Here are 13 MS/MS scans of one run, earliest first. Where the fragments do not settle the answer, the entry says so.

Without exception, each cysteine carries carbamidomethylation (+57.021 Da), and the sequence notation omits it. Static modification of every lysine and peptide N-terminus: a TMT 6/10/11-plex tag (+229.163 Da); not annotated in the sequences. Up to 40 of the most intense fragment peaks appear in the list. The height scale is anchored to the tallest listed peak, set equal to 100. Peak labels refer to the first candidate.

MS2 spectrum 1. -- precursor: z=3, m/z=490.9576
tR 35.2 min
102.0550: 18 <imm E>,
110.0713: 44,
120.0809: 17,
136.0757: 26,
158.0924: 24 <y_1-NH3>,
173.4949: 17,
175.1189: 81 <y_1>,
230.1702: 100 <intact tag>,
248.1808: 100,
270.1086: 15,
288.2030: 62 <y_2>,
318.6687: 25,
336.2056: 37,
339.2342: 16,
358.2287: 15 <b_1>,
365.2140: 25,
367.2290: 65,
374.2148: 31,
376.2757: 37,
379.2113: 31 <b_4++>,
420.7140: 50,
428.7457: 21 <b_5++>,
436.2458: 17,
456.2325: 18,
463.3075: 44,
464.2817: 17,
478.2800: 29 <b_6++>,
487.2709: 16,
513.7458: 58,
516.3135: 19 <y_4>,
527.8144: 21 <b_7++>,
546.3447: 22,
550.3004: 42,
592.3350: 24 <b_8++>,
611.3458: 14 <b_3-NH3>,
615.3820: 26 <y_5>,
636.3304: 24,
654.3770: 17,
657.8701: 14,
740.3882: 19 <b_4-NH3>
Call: QRNEVVVELR (confidence 0.99)
Formula: C60[13C]4H112N19[15N]O19
Monoisotopic mass: 1469.8517 Da
Mass error: -0.5 ppm
Neutral mass: 1469.851 Da

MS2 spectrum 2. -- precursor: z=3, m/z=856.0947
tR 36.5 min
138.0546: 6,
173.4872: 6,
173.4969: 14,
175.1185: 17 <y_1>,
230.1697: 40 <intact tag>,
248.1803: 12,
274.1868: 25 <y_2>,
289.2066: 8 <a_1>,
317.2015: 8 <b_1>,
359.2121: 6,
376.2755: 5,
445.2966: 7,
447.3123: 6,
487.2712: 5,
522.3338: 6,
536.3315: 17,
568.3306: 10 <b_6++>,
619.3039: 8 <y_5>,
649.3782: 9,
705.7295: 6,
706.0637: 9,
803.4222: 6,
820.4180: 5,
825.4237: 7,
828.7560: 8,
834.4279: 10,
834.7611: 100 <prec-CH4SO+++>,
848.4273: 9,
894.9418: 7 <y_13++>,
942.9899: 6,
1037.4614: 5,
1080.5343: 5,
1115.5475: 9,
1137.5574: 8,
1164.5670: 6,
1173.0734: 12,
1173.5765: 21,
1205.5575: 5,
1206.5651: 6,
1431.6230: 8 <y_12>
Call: SM[+15.9949]VNTKPEQAEEESEEVR (confidence 0.90)
Formula: C100[13C]8H178N26[15N]2O41S
Monoisotopic mass: 2565.2634 Da
Mass error: -0.4 ppm
Neutral mass: 2565.262 Da

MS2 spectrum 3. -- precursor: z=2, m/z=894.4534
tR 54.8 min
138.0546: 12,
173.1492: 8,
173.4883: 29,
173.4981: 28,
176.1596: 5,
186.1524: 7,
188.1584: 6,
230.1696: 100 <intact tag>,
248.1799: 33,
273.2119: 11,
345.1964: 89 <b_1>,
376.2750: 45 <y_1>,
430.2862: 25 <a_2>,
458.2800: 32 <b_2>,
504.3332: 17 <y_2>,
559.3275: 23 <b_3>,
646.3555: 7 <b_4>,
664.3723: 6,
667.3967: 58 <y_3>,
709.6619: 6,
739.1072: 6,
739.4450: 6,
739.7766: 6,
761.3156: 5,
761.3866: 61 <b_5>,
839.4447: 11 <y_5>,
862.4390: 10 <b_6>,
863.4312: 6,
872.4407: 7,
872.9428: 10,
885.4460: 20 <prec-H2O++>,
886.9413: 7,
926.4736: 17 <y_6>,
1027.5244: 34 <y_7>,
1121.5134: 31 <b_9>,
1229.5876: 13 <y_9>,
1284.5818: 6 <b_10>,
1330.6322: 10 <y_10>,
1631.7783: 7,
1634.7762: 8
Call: DITSDTSGDYQK (confidence 0.99)
Formula: C70[13C]8H124N16[15N]2O29
Monoisotopic mass: 1786.8991 Da
Mass error: -3.8 ppm
Neutral mass: 1786.892 Da

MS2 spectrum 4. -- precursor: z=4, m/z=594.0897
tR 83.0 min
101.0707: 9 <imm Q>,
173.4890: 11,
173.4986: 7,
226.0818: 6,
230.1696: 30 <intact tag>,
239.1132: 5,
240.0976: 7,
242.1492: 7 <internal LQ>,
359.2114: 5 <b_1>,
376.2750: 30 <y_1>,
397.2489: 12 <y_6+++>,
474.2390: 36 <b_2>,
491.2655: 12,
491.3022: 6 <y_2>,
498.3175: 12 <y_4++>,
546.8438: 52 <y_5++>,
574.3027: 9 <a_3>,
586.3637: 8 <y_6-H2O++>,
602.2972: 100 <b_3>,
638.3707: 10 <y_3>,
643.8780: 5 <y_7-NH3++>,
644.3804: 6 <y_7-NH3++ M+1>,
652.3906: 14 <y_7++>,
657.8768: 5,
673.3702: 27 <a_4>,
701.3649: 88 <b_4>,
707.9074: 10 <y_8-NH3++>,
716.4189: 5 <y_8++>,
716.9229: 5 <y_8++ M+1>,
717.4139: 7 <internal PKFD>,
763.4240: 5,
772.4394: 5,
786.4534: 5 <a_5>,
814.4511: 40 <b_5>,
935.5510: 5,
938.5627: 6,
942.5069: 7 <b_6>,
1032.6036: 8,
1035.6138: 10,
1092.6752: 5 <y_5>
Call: EDQVLQQNPPKFDK (confidence 0.99)
Formula: C98[13C]12H176N23[15N]3O31
Monoisotopic mass: 2372.3308 Da
Mass error: -0.5 ppm
Neutral mass: 2372.330 Da

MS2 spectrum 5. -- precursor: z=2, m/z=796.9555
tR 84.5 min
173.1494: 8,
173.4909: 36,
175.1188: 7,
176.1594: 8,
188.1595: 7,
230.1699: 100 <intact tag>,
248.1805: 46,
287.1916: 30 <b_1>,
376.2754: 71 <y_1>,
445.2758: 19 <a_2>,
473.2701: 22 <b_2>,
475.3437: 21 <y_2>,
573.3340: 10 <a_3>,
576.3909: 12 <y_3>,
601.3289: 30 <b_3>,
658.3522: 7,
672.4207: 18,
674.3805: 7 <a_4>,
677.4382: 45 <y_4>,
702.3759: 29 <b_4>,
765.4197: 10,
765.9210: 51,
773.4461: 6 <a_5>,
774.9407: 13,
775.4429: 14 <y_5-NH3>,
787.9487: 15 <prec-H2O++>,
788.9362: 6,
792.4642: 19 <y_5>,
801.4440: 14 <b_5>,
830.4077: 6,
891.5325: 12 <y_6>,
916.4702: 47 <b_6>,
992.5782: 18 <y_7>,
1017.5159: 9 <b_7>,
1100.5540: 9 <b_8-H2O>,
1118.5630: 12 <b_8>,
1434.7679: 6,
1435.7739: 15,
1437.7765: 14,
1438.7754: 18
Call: GWQTVDTTVK (confidence 0.99)
Formula: C66[13C]8H119N15[15N]2O21
Monoisotopic mass: 1591.8976 Da
Mass error: -0.7 ppm
Neutral mass: 1591.896 Da

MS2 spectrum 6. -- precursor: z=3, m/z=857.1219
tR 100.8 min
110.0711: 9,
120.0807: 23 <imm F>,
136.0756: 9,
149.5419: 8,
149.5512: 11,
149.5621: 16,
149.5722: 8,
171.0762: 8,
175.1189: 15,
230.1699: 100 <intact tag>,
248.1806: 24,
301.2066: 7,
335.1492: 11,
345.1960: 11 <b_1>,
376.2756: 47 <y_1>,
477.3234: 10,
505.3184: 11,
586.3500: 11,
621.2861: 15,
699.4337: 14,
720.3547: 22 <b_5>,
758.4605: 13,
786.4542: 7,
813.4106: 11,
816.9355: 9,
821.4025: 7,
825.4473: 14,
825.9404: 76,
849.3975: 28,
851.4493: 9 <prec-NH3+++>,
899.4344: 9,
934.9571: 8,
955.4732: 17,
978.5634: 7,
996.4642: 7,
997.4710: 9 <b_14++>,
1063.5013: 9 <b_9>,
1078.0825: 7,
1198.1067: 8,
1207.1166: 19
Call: DNFGGGNTAWEEEKLSK (confidence 0.90)
Formula: C105[13C]12H180N25[15N]3O36
Monoisotopic mass: 2568.3429 Da
Mass error: +0.4 ppm
Neutral mass: 2568.344 Da

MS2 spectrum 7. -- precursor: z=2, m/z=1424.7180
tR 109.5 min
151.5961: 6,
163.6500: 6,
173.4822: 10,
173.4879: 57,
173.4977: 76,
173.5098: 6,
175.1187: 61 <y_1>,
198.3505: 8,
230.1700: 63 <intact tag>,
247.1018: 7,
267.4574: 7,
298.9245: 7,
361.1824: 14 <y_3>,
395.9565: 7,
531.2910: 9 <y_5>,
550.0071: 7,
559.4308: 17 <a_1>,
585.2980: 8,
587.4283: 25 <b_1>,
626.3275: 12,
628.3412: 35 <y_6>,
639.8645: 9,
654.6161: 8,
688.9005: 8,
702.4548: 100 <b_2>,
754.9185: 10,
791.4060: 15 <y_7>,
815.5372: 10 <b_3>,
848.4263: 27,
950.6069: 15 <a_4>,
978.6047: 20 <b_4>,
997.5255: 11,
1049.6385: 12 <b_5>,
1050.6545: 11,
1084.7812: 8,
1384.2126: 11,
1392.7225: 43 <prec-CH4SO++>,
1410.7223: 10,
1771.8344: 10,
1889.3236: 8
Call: KDLYANNVM[+15.9949]SGGTTMYPGIADR (confidence 0.55); or KDLYANNVMSGGTTM[+15.9949]YPGIADR (confidence 0.35)
Positional isomers that this scan does not fully resolve.
Neutral mass: 2847.421 Da

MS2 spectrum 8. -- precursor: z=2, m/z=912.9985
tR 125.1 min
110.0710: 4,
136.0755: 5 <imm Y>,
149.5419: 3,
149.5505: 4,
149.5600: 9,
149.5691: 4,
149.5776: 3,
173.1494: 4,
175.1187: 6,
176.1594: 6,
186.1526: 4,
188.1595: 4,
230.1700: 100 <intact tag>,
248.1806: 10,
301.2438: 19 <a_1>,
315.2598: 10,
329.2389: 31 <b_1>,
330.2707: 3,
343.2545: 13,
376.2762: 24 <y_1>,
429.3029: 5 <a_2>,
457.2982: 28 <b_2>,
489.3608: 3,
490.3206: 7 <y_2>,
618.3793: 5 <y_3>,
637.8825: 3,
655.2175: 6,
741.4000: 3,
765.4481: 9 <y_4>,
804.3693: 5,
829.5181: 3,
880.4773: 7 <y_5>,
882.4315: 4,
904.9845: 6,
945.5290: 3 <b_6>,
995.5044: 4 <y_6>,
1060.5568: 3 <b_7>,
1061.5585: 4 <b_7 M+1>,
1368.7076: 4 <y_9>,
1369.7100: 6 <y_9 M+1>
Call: VQPYLDDFQNK (confidence 0.99)
Formula: C78[13C]8H131N17[15N]2O24
Monoisotopic mass: 1823.9823 Da
Mass error: +0.1 ppm
Neutral mass: 1823.982 Da

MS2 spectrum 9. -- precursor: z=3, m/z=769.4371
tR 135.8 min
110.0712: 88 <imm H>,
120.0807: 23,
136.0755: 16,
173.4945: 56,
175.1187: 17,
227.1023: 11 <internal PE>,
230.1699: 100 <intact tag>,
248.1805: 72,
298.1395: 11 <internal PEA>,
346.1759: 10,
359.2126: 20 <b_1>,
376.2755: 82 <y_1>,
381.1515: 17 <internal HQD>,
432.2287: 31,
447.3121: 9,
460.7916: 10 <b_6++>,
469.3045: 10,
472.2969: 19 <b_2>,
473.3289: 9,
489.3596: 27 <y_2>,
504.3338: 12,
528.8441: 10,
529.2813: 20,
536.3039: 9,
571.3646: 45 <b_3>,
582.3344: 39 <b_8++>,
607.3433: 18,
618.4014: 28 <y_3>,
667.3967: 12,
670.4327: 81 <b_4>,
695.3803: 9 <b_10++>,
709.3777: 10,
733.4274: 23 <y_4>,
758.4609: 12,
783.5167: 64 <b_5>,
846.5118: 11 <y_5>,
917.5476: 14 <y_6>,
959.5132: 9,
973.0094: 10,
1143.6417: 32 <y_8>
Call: EIVVIHQDPEALDEIK (confidence 0.99)
Formula: C98[13C]8H174N22[15N]2O32
Monoisotopic mass: 2305.2935 Da
Mass error: -1.7 ppm
Neutral mass: 2305.289 Da

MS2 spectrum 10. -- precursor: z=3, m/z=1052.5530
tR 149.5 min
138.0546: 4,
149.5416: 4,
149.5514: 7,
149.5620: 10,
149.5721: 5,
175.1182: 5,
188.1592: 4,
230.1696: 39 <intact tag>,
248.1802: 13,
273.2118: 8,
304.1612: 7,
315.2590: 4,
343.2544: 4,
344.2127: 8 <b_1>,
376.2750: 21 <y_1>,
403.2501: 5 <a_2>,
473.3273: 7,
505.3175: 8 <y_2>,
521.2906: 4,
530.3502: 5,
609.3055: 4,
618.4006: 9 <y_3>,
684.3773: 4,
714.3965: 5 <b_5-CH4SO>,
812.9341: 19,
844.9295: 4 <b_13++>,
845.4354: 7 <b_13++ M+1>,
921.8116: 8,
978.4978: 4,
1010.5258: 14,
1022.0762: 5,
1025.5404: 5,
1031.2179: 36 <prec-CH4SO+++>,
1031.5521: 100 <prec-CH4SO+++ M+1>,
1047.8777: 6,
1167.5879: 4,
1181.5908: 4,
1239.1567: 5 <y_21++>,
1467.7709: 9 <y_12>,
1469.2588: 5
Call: NSM[+15.9949]TVVWSRPVADGGSEVSGYILEK (confidence 0.90)
Formula: C133[13C]8H225N33[15N]2O44S
Monoisotopic mass: 3154.6374 Da
Mass error: -0.1 ppm
Neutral mass: 3154.637 Da

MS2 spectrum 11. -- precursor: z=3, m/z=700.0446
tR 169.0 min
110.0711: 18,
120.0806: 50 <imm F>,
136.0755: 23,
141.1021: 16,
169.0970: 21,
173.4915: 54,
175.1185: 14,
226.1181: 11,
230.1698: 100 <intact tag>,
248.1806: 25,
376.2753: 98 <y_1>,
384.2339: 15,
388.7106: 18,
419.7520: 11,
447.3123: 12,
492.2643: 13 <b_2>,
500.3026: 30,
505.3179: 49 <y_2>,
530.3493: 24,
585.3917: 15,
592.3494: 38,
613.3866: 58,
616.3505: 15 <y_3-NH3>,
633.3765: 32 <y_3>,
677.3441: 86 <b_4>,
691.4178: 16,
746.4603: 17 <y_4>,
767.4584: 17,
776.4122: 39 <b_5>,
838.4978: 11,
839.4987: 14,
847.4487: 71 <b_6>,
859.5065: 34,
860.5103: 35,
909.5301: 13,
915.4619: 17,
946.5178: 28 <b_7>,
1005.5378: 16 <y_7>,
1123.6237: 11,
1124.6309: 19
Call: FDGQVAVFGSDLQEK (confidence 0.99)
Formula: C89[13C]8H150N20[15N]2O29
Monoisotopic mass: 2097.1148 Da
Mass error: -1.4 ppm
Neutral mass: 2097.112 Da
Likely co-fragmented peptide: GVNLPGAAVDLPAVSEK/3 at m/z 699.08, with 500.3026: b_3; 592.3494: y_3; 613.3866: b_4; 691.4178: y_4; 767.4584: b_6; 838.4978: b_7; 859.5065: y_6; 909.5301: b_8; 1123.6237: b_10

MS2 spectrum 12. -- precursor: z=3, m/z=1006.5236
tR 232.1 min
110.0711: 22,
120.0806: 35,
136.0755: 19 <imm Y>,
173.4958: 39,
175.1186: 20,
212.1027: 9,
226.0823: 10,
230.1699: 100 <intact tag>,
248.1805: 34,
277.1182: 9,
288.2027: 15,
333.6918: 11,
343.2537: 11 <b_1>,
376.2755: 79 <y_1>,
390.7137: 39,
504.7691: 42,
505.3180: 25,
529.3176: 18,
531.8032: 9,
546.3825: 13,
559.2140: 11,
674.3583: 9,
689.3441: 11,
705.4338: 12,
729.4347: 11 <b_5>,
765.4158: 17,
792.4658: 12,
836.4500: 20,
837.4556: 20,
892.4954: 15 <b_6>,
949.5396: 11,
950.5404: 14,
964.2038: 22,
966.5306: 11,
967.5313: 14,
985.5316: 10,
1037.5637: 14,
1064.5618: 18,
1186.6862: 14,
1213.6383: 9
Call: LISGEYIGALAMSETNAGSDVVSM[+15.9949]K (confidence 0.30); or LISGEYIGALAM[+15.9949]SETNAGSDVVSMK (confidence 0.30); or something else (confidence 0.40)
Positional isomers that this scan does not fully resolve.
Neutral mass: 3016.549 Da

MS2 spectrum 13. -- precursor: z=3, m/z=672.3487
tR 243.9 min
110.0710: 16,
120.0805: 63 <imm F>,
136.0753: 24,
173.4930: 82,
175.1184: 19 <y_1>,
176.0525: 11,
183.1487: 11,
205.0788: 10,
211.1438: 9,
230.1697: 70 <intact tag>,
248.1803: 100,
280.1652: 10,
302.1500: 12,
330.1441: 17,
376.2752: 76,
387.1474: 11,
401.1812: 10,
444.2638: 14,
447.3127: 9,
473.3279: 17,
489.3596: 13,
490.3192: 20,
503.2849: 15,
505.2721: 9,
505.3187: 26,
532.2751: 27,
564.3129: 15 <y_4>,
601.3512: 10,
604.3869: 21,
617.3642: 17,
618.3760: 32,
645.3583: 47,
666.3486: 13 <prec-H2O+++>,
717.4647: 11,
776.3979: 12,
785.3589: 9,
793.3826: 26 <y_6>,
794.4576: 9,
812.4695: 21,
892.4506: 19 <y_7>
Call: AMVIMNSFVNDIFER (confidence 0.90)
Formula: C87[13C]4H144N21[15N]O25S2
Monoisotopic mass: 2014.0219 Da
Mass error: +1.2 ppm
Neutral mass: 2014.024 Da

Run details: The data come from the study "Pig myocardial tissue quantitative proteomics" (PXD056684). organism=Sus scrofa domesticus. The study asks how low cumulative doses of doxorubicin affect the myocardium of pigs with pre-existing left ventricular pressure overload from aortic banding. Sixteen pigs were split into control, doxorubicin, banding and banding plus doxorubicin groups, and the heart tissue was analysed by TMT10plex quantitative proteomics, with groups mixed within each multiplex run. Sample details: strain: Large White; material: myocardial tissue. The sample was digested using trypsin. Which instrument and fragmentation? Orbitrap Fusion and HCD.